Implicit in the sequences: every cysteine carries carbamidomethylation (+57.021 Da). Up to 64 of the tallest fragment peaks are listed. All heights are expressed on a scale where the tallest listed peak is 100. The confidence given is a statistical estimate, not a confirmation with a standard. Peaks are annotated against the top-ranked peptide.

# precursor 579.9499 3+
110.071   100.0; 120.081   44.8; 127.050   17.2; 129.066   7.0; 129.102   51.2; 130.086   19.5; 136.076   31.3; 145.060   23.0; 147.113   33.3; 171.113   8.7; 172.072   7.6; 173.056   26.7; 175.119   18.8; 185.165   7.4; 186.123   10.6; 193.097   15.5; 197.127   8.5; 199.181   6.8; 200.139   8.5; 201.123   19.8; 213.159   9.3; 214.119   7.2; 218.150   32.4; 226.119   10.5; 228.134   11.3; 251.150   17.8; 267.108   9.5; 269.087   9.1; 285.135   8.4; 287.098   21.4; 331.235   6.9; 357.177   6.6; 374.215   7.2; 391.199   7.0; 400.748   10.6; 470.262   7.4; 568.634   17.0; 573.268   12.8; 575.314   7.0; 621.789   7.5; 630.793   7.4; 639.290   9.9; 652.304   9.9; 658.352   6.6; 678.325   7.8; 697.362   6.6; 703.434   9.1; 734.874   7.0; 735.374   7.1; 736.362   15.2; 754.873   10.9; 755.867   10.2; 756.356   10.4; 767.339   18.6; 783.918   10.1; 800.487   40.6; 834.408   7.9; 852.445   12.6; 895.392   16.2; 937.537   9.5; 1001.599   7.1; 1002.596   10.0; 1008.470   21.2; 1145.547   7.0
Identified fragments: immonium H 110.071, immonium F 120.081, immonium Y 136.076, y8 1008.470, y1 175.119, y6 767.339, y7 895.392, y9++ 573.268, b3 228.134, y12++ 755.867, y5 652.304, a3 200.139, y3 374.215, b2 129.066, y9 1145.547, internal LQD 357.177
Leading candidate: AGVAFFHLQDYDQAR
Estimated confidence: very strong, 99%
Could also be: none found
Elemental formula: C79H112N22O23
Bonds covered: 9 of 14
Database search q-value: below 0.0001
From protein: Tetratricopeptide repeat protein 9C (TTC9C, Q8N5M4)
Protein's organism: Homo sapiens

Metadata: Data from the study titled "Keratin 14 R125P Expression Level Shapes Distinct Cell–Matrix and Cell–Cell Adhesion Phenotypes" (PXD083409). Material from Homo sapiens was analysed. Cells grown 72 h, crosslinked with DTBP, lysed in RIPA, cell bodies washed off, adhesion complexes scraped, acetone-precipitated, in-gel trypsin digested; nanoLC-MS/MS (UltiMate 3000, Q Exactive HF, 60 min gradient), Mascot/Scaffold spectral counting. The sample: material: integrin adhesion complexes from keratinocytes; time: 72 h culture; extract: DTBP-crosslinked integrin adhesion complex isolation, in-gel trypsin digestion. Proteins were proteolysed with trypsin. Tandem mass spectra were obtained on Q Exactive HF.